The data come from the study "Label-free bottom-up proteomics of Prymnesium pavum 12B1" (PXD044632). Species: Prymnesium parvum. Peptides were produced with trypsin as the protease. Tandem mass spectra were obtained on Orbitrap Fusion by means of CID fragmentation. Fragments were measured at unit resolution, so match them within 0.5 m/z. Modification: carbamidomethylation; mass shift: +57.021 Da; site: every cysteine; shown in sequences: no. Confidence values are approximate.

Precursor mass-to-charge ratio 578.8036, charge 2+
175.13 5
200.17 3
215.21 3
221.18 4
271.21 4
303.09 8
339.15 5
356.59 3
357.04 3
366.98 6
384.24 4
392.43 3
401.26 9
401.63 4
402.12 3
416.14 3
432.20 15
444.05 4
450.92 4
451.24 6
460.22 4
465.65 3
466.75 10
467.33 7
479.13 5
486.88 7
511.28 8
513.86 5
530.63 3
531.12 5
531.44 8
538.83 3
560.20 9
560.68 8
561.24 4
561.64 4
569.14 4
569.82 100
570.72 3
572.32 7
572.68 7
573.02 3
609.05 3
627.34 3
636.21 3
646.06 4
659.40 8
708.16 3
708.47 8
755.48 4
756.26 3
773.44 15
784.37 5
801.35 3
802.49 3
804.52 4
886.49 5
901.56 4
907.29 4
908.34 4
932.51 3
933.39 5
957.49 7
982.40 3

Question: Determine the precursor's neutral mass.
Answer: 1155.593 Da, the result of (m/z minus 1.00728) times 2.

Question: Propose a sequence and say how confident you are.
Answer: QAALNQVEQR (confidence 99%)

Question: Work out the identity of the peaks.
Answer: 175.13 (y1), 200.17 (b2), 271.21 (b3), 303.09 (y2), 384.24 (b4), 432.20 (y3), 531.44 (y4), 569.82 (p-H2O++), 659.40 (y5), 708.47 (b7-NH3), 755.48 (y6-H2O), 773.44 (y6), 886.49 (y7), 957.49 (y8)

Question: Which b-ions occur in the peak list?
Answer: b2, b3 and b4.

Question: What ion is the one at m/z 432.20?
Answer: The signal at m/z 432.20 corresponds to y3, namely the last 3 residues (EQR), charge 1+.